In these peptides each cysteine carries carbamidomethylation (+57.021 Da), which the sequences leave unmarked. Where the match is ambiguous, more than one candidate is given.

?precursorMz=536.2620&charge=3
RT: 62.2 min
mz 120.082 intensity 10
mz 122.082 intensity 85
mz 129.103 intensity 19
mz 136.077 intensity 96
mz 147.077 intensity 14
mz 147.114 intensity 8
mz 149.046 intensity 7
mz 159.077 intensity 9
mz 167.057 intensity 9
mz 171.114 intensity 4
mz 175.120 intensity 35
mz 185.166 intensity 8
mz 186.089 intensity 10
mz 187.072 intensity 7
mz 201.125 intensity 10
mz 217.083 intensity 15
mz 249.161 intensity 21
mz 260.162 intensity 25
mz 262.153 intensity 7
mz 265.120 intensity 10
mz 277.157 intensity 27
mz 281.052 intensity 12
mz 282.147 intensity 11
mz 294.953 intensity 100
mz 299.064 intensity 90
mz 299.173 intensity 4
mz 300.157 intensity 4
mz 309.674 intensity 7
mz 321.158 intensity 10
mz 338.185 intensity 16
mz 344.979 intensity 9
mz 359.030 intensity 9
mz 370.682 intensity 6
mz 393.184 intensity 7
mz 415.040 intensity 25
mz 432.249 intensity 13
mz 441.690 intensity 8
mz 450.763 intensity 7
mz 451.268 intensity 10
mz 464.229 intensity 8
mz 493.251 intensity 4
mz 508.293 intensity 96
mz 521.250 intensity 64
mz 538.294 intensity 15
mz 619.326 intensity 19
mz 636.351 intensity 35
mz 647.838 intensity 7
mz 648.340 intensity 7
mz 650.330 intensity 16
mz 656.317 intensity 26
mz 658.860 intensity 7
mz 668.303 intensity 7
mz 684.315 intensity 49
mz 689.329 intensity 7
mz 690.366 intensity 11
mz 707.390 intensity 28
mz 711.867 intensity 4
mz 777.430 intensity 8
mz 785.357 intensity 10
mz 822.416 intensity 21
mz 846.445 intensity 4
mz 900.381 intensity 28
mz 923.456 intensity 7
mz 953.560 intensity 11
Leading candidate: RGSYGYTDAQGLYR
P(correct): 0.99
Formula: C70H103N21O23 | Explained intensity: 54% | Bond coverage: 10 of 13 | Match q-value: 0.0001 | From protein: Cuticle protein, putative (IscW_ISCW016309, B7P5Q4) | Protein's organism: Ixodes scapularis | Observed mass: 1605.764 Da | Residues whose order the peaks leave open: R1-Y4
Identified fragments: imm Y = 136.08; int DA-CO = 159.08; int GL = 171.11; y1 = 175.12; int QG = 186.09; int DA = 187.07; int TD = 217.08; int LY-CO = 249.16; int YT = 265.12; int LY = 277.16; int QGL = 299.17; y2-NH3 = 321.16; y2 = 338.19; b7++ = 393.18; b8-H2O++ = 441.69; y3 = 451.27; b4 = 464.23; a5 = 493.25; y4 = 508.29; b5 = 521.25; y5-NH3 = 619.33; y5 = 636.35; a6 = 656.32; b6 = 684.32; y6-NH3 = 690.37; y6 = 707.39; b7 = 785.36; y7 = 822.42; b8 = 900.38; y8 = 923.46

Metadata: Species in the dataset: Ixodes scapularis and Oryctolagus cuniculus. Recorded for this sample: extract: urea protein extract, trypsin digest. The digestion used trypsin. Instrument | Q Exactive HF.